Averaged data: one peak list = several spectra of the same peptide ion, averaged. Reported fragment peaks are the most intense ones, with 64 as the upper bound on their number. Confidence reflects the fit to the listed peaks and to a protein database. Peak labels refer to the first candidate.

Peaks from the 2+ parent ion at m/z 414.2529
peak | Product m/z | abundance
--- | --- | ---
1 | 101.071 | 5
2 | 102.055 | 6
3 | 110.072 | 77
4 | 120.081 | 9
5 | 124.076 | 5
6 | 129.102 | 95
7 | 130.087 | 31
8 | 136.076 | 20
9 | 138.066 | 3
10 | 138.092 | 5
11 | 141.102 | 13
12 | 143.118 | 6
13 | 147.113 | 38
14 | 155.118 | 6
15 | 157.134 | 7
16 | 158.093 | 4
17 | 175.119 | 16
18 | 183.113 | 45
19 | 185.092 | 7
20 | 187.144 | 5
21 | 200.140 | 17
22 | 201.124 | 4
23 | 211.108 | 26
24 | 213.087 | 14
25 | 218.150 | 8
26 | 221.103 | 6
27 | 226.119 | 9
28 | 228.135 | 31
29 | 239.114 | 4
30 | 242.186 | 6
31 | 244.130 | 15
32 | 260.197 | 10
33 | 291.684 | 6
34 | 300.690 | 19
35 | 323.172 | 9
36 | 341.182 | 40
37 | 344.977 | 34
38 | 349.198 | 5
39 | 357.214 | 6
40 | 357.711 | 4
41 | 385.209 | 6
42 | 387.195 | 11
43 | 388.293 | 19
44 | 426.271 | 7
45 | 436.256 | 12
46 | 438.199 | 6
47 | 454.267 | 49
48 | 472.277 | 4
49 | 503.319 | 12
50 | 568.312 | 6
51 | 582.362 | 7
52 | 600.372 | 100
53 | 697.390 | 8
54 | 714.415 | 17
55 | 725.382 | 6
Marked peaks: 147.11 [y1], 260.20 [y2], 388.29 [y3], 503.32 [y4], 600.37 [y5], 300.69 [y5^2+], 714.42 [y6], 357.71 [y6^2+], 228.14 [b2], 568.31 [b5], 129.10 [y1-H2O], 130.09 [y1-NH3], 242.19 [y2-H2O], 582.36 [y5-H2O], 291.68 [y5-H2O^2+], 697.39 [y6-NH3], 349.20 [y6-NH3^2+], 211.11 [b2-NH3], 200.14 [a2], 341.18 [int(PDK)], 357.21 [int(DKI)], 454.27 [int(PDKI)]
Best match: INPDKIK - 99%
Elemental formula: C37H66N10O11
Monoisotopic mass: 826.4913 Da
Bond coverage: 6 of 6
Order taken from the database: none

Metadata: Taxon: Escherichia coli. MS2 fragmentation method: HCD.